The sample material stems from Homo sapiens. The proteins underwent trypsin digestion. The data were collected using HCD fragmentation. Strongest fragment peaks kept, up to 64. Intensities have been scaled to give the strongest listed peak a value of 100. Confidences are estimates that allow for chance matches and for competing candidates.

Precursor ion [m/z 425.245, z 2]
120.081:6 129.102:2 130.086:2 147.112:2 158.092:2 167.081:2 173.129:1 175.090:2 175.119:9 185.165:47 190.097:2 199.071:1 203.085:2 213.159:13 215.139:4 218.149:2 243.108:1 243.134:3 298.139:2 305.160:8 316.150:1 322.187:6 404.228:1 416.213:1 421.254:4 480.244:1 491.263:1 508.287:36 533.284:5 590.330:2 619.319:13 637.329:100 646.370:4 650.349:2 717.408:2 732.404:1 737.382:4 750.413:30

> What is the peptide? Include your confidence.
VLESVFR 0.99

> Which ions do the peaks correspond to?
175.119 y1, 322.187 y2, 421.254 y3, 508.287 y4, 637.329 y5, 750.413 y6, 213.159 b2, 158.092 y1-NH3, 305.160 y2-NH3, 404.228 y3-NH3, 491.263 y4-NH3, 619.319 y5-H2O, 732.404 y6-H2O, 185.165 a2, 215.139 internal LE-CO, 243.134 internal LE, 298.139 internal ESV-H2O, 316.150 internal ESV, 120.081 imm F

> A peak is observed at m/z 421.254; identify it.
The identity of the m/z 421.254 peak is y3: the last 3 residues (VFR), charge 1+.

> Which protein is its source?
Polycomb group RING finger protein 6 (PCGF6, Q9BYE7), residues 240 to 246.